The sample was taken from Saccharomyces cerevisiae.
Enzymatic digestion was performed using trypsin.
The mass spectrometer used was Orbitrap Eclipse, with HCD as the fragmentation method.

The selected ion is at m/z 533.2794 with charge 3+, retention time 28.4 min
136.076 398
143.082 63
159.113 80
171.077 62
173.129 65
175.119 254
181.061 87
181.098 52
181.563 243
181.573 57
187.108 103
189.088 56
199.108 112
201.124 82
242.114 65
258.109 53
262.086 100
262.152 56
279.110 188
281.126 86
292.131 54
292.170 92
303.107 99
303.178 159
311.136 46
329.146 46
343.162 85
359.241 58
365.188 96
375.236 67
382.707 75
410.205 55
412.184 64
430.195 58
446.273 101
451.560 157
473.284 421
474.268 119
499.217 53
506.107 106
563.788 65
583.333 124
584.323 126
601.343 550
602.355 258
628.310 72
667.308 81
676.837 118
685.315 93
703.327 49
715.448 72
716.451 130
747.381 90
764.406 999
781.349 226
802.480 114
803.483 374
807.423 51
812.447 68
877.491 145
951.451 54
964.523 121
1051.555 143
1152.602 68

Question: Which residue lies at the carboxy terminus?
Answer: Arginine (R)

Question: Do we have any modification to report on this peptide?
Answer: Reportable modification: yes; acetylation on K12.

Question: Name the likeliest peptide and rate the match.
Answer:
#1 VSSTATSSIYQK(ac)QR [0.99]

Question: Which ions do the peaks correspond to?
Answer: immonium Y at 136.076 | a2 at 159.113 | internal ST-H2O at 171.077 | internal SI-CO at 173.129 | y1 at 175.119 | b2 at 187.108 | internal ST at 189.088 | internal SI at 201.124 | internal YQ at 292.131 | y2 at 303.178 | y5 2+ at 382.707 | y3 at 473.284 | y4-H2O at 583.333 | y4 at 601.343 | b8-H2O at 703.327 | y5-NH3 at 747.381 | y5 at 764.406 | y6 at 877.491 | y7 at 964.523 | y8 at 1051.555 | y9 at 1152.602

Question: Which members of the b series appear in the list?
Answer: b2.

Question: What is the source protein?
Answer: Suppressor of yeast profilin deletion (SYP1, P25623), residues 383 to 396.